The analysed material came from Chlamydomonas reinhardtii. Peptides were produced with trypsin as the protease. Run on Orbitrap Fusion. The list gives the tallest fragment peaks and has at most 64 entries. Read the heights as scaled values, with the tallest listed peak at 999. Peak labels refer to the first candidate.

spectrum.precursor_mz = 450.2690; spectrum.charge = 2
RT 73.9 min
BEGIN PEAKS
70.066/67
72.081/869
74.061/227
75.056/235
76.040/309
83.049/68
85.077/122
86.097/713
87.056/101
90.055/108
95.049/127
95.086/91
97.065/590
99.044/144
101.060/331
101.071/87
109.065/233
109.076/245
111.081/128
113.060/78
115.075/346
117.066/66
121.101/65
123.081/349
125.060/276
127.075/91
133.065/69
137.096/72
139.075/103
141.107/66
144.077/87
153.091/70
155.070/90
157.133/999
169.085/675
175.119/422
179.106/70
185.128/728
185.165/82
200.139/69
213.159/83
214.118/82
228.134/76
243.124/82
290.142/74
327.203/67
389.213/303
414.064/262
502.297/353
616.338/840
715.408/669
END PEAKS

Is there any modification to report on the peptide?
None.

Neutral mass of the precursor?
898.523 Da, i.e. (m/z − 1.00728) × 2.

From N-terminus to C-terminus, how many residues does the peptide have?
It contains 8 residues.

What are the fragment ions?
175.119 -> y1 +R, 290.142 -> y2 +D, 389.213 -> y3 +V, 502.297 -> y4 +L, 616.338 -> y5 +N, 715.408 -> y6 +V, 185.128 -> b2 +AL, 157.133 -> a2, 185.165 -> int LV-CO, 200.139 -> int NL-CO, 213.159 -> int LV, 214.118 -> int VN, 228.134 -> int NL, 327.203 -> int LVN, 72.081 -> immonium V, 86.097 -> immonium L/I, 87.056 -> immonium N

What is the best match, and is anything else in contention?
{"ALVNLVDR": "99%"}

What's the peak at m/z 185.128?
mz=185.128; ion=b2; description=the first 2 residues (AL), charge 1+

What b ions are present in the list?
b2.